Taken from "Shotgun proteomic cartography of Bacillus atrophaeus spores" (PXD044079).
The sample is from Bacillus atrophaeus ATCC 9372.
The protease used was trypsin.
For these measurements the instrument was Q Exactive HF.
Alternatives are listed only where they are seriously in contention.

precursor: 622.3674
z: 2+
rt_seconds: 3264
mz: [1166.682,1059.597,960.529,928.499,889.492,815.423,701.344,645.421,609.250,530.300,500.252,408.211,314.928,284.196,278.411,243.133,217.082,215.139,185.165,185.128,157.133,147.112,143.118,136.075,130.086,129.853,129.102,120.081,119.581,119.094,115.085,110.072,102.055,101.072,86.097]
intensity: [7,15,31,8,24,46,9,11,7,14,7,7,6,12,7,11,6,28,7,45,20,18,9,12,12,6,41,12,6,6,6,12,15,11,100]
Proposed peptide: LAVADETGKVLK - 90%
Mods: none; Elemental formula: C55H98N14O18; Monoisotopic mass: 1242.7184 Da; Bond coverage: 5 of 11; Species: Bacillus atrophaeus; Order not fixed by the main ion series: L1-A2, D5-E6, T7-L11
Fragment matches: 86.097: immonium L/I; 102.055: immonium E; 129.102: y1-H2O; 130.086: y1-NH3; 147.112: y1; 157.133: a2; 185.128: b2; 284.196: b3; 530.300: y10 2+; 645.421: y6; 889.492: y8; 960.529: y9; 1059.597: y10